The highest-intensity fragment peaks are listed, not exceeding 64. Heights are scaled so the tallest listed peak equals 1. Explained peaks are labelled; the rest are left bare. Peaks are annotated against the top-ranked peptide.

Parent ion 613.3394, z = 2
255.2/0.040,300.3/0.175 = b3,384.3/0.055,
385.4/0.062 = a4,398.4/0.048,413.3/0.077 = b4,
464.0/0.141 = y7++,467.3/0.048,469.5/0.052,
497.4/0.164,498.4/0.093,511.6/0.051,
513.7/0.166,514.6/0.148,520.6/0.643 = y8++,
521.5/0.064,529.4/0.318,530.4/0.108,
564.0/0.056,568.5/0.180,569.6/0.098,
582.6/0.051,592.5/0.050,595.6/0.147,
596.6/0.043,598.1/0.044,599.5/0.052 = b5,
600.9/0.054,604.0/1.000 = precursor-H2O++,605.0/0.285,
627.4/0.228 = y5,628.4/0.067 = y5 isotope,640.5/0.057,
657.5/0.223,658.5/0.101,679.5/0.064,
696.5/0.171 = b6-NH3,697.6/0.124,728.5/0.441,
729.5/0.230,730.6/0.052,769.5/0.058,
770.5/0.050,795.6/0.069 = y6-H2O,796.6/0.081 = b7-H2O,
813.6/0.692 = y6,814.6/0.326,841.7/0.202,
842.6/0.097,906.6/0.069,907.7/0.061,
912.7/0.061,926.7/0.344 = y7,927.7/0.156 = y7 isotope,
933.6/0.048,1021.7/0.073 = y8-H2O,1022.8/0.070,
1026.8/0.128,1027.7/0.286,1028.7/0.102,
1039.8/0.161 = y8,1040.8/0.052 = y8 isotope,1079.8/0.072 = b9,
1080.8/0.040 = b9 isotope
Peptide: SVLLWNTQHK (0.99)
Mods: none | Elemental formula: C56H88N16O15 | Calculated monoisotopic mass: 1224.6615 Da | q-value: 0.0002 | Stretches of unproven order: S1-V2, N6-H9

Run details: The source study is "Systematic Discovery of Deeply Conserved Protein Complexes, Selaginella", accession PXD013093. The biological source of the sample is Selaginella moellendorffii. Digestion: trypsin. Note that the instrument was Orbitrap Fusion Lumos. Fragment masses are of low resolution, good to about 0.5 m/z.